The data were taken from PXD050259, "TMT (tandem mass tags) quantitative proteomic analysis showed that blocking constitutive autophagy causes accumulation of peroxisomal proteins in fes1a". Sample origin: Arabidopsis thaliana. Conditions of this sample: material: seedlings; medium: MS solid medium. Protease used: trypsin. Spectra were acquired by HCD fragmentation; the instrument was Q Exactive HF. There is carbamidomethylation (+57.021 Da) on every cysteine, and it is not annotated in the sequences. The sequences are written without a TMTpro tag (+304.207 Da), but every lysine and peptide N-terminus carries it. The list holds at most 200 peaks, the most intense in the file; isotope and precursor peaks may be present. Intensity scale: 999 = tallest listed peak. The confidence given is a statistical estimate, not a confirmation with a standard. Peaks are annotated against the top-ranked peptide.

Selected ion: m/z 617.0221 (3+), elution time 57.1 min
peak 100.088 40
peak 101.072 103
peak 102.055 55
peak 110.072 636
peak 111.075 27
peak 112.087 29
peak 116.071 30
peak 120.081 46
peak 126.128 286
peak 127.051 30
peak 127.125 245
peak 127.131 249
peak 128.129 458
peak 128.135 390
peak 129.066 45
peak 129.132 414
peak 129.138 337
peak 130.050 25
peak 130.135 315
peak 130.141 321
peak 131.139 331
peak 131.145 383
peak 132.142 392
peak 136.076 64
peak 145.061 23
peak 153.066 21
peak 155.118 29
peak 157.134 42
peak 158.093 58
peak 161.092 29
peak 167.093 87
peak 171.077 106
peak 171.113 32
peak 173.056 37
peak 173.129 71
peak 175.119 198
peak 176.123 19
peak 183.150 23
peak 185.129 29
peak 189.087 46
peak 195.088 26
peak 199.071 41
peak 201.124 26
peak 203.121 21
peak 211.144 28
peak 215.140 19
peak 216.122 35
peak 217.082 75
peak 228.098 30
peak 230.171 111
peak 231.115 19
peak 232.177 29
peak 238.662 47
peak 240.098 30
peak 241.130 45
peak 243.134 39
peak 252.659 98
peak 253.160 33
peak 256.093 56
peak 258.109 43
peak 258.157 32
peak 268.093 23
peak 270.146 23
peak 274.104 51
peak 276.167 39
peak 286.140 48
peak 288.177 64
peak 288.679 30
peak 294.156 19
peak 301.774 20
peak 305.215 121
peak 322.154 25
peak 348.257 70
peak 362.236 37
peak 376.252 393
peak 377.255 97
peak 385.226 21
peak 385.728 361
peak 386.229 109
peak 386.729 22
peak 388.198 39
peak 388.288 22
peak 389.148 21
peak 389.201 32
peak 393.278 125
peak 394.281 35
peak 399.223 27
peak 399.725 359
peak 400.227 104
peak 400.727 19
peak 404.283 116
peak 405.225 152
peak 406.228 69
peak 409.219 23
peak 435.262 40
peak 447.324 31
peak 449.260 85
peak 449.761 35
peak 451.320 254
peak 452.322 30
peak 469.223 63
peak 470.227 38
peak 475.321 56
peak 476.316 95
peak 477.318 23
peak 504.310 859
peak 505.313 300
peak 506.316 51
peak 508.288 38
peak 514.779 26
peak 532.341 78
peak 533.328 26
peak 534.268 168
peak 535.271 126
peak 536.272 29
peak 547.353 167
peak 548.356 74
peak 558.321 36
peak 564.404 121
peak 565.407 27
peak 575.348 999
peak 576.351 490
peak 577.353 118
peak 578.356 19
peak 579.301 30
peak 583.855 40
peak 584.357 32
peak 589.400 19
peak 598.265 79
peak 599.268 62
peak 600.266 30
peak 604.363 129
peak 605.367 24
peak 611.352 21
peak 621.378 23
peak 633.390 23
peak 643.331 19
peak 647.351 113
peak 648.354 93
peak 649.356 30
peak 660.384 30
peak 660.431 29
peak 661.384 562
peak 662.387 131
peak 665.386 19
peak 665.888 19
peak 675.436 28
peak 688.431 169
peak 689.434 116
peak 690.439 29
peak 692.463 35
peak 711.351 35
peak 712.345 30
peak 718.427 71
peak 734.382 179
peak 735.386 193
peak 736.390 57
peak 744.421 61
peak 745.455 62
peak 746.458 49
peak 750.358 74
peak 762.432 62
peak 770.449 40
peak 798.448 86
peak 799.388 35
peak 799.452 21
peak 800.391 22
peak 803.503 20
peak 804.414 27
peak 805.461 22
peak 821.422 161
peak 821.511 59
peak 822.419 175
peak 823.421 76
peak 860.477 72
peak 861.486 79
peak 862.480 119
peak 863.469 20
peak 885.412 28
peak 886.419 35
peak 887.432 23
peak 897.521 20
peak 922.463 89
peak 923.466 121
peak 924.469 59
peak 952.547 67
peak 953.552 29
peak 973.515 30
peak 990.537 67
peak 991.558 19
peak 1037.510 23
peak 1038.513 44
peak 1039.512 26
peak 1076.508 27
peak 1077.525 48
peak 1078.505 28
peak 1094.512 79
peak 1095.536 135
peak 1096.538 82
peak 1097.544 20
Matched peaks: 451.320 is y1, 564.404 is y2, 692.463 is y3, 821.511 is y4, 952.547 is y5, 744.421 is y10^2+, 362.236 is b1, 475.321 is b2, 604.363 is b3, 661.384 is b4, 798.448 is b5, 399.725 is b5^2+, 897.521 is b6, 449.260 is b6^2+, 514.779 is b7^2+, 579.301 is b8^2+, 643.331 is b9^2+, 675.436 is y3-NH3, 803.503 is y4-H2O, 447.324 is a2, 633.390 is a4, 770.449 is a5, 611.352 is prec-NH3^3+, 294.156 is internal-GHV, 389.148 is internal-MEQ, 101.072 is immonium Q, 102.055 is immonium E, 110.072 is immonium H, 305.215 is intact tag, 126.128 is tag reporter, 127.125 is tag reporter, 127.131 is tag reporter, 128.129 is tag reporter, 128.135 is tag reporter, 129.132 is tag reporter, 129.138 is tag reporter, 130.135 is tag reporter, 130.141 is tag reporter, 131.139 is tag reporter, 131.145 is tag reporter, 132.142 is tag reporter, 111.075 is immonium H isotope, 400.227 is b5^2+ isotope, 400.727 is b5^2+ 2nd isotope, 449.761 is b6^2+ isotope, 452.322 is y1 isotope, 565.407 is y2 isotope, 605.367 is b3 isotope, 662.387 is b4 isotope, 799.452 is b5 isotope, 953.552 is y5 isotope
Peptide candidates:
- GLEGHVMEQLK: 0.99
Modified residues: only the fixed ones
Theoretical neutral mass: 1848.0424 Da
Mass error: +1.1 ppm
Intensity explained: 40%
Bond coverage: 10 of 10
Likely co-fragmented peptide: AQALGDTSSLEFM[Oxidation]R [z=3] - 175.119 is y1, 322.154 is y2, 469.223 is y3, 504.310 is b2, 575.348 is b3, 598.265 is y4, 688.431 is b4, 711.351 is y5, 745.455 is b5, 860.477 is b6, 885.412 is y7